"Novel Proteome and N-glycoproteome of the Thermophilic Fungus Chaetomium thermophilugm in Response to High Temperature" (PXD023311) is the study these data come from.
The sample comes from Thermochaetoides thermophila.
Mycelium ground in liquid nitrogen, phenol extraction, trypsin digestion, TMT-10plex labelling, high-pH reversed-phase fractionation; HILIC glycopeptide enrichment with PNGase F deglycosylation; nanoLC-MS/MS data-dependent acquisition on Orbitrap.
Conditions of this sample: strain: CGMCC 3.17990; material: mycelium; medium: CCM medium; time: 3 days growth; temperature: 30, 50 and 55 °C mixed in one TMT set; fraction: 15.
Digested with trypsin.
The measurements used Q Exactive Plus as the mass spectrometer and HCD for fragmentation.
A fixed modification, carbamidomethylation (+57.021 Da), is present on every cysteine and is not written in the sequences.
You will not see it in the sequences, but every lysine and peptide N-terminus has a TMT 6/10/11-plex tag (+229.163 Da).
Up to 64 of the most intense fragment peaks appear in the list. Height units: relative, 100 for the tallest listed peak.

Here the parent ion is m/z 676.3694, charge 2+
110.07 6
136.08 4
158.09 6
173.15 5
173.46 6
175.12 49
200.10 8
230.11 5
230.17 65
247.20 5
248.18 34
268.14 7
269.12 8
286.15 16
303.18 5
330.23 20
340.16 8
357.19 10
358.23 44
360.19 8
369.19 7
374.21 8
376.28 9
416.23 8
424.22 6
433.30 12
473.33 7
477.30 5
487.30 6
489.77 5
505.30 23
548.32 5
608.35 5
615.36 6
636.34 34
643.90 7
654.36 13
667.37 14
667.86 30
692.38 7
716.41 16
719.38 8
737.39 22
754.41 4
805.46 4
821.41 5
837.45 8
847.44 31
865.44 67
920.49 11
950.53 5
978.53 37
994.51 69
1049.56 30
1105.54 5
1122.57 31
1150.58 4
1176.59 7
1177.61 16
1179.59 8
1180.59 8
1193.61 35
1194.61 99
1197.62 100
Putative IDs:
#1 QFMTQLAQR (prob. 99%)
Elemental formula: C56[13C]4H99N16[15N]O16S
Monoisotopic mass: 1350.7281 Da
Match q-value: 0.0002
Protein match: Putative pre-mRNA splicing factor (CTHT_0011550, G0S0X2)
Protein's organism: Chaetomium thermophilum
Observed mass: 1350.724 Da
Order taken from the database: none
Annotated peaks: 994.51 y8, 865.44 b5, 230.17 intact tag, 175.12 y1, 358.23 b1, 978.53 b6, 636.34 b3, 847.44 y7, 667.86 prec-NH3++, 1049.56 b7, 505.30 b2, 737.39 b4, 330.23 a1, 286.15 y2-NH3, 716.41 y6, 667.37 prec-H2O++, 357.19 y3-NH3, 837.45 a5, 374.21 y3, 200.10 internal-AQ, 719.38 b4-H2O, 487.30 y4, 158.09 y1-NH3, 615.36 y5, 477.30 a2, 950.53 a6, 303.18 y2, 608.35 a3, 230.11 internal-TQ